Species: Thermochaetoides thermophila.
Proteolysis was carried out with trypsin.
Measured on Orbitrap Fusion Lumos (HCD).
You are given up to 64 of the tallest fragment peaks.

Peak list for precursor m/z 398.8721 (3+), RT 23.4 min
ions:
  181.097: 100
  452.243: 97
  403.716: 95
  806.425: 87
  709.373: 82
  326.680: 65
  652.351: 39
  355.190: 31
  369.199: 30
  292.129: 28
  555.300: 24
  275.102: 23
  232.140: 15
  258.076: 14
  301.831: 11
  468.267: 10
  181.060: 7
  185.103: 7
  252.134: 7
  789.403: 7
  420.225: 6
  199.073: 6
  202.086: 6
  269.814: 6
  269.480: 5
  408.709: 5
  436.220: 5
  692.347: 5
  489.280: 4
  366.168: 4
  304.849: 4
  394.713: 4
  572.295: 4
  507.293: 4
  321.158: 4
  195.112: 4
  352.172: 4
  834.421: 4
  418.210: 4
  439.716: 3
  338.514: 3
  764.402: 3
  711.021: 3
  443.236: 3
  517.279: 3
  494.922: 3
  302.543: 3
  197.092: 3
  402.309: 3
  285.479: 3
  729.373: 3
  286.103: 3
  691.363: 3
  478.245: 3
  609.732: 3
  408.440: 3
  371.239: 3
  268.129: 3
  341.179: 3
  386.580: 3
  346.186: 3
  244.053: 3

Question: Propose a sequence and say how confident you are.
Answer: YQPPGPSVHGR
Certainty: 99%

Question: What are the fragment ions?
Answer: y9²⁺ 452.243, y8²⁺ 403.716, y8 806.425, y7 709.373, y6²⁺ 326.680, y6 652.351, y7²⁺ 355.190, y3 369.199, b2 292.129, y5 555.300, b2-NH3 275.102, y2 232.140, y9³⁺ 301.831, y4 468.267, y3²⁺ 185.103, internal PPG 252.134, y8-NH3 789.403, y8³⁺ 269.480, internal PPGPS 436.220, y7-NH3 692.347, y8-H2O²⁺ 394.713, internal PP 195.112, y3-NH3 352.172, y9-H2O²⁺ 443.236, y7-H2O 691.363, internal GPSV 341.179, y7-H2O²⁺ 346.186